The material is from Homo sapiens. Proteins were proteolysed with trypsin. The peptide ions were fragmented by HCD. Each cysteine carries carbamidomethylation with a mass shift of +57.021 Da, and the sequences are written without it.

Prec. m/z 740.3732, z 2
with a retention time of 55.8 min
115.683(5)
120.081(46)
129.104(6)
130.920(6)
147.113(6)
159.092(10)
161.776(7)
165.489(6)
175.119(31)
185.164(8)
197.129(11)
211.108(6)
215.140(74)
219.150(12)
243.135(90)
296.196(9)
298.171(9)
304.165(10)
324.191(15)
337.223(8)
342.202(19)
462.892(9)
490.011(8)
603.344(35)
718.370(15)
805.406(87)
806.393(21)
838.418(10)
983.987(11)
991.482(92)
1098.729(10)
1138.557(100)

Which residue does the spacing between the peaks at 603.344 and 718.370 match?
The peaks are 115.026 apart, matching aspartate (D) with residue mass 115.027.

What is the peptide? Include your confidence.
  ELVFWSDVTLDR	0.90

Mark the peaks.
y9 = 1138.56, y8 = 991.48, b2 = 243.14, y7 = 805.41, a2 = 215.14, immonium F = 120.08, y5 = 603.34, y1 = 175.12, b3 = 342.20, y6 = 718.37, b3-H2O = 324.19, immonium W = 159.09

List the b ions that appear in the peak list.
b2 and b3.

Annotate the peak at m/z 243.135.
At m/z 243.135 the ion is b2, which denotes the first 2 residues (EL), charge 1+.

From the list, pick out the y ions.
y1, y5, y6, y7, y8 and y9.